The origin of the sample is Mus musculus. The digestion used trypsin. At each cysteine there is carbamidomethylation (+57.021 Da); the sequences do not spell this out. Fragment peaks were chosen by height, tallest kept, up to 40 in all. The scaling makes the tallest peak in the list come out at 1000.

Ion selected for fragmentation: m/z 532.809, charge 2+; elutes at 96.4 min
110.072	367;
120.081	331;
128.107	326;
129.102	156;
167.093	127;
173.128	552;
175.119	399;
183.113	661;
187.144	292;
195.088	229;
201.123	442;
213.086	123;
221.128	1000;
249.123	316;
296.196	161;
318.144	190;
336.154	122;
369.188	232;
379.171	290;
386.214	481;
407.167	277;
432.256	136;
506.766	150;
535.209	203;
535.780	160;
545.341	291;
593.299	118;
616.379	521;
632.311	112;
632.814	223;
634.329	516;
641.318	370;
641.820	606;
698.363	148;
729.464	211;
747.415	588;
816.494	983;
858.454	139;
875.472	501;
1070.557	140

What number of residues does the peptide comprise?
It contains 10 residues.

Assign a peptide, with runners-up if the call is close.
{"TFSIALSAVR": "almost certain"}

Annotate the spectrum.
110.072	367 [n/a];
120.081	331 [imm(F)];
128.107	326 [n/a];
129.102	156 [n/a];
167.093	127 [n/a];
173.128	552 [n/a];
175.119	399 [y_1];
183.113	661 [n/a];
187.144	292 [n/a];
195.088	229 [n/a];
201.123	442 [n/a];
213.086	123 [n/a];
221.128	1000 [a_2];
249.123	316 [b_2];
296.196	161 [n/a];
318.144	190 [b_3-H2O];
336.154	122 [b_3];
369.188	232 [n/a];
379.171	290 [n/a];
386.214	481 [n/a];
407.167	277 [n/a];
432.256	136 [y_4];
506.766	150 [n/a];
535.209	203 [n/a];
535.780	160 [n/a];
545.341	291 [y_5];
593.299	118 [n/a];
616.379	521 [y_6];
632.311	112 [n/a];
632.814	223 [n/a];
634.329	516 [n/a];
641.318	370 [n/a];
641.820	606 [n/a];
698.363	148 [n/a];
729.464	211 [y_7];
747.415	588 [n/a];
816.494	983 [y_8];
858.454	139 [n/a];
875.472	501 [n/a];
1070.557	140 [n/a]

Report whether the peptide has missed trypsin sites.
None.